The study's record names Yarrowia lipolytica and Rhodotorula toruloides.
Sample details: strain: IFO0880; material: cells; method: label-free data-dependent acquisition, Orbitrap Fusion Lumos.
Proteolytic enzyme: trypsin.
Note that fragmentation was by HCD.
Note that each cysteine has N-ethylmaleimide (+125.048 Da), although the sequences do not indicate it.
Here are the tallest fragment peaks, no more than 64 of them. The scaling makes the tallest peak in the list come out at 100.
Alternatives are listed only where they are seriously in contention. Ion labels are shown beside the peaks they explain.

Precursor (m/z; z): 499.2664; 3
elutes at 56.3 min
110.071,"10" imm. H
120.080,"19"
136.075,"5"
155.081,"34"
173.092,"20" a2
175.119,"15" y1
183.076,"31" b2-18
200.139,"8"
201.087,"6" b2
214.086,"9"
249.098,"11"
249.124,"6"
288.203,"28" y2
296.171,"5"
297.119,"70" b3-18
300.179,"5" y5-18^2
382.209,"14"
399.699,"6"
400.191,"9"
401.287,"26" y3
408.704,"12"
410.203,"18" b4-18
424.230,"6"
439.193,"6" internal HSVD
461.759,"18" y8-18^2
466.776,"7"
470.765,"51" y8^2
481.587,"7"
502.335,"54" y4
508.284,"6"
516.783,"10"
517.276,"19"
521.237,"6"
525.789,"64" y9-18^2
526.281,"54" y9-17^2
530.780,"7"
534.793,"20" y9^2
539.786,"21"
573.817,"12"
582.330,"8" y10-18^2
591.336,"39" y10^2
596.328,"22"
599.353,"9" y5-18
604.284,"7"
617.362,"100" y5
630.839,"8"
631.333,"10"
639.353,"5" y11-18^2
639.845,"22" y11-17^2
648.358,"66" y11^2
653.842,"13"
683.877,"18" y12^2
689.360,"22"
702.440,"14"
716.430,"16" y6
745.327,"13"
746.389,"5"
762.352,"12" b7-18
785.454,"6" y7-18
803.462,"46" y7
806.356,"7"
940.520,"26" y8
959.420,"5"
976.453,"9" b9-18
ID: EANLQHSVDTLLR, secure
PTMs: none; Formula: C63H106N20O22; Theoretical neutral mass: 1494.7791 Da; Explained intensity: 71%; Cleavages seen: 12 of 12; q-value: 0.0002; Observed mass: 1494.777 Da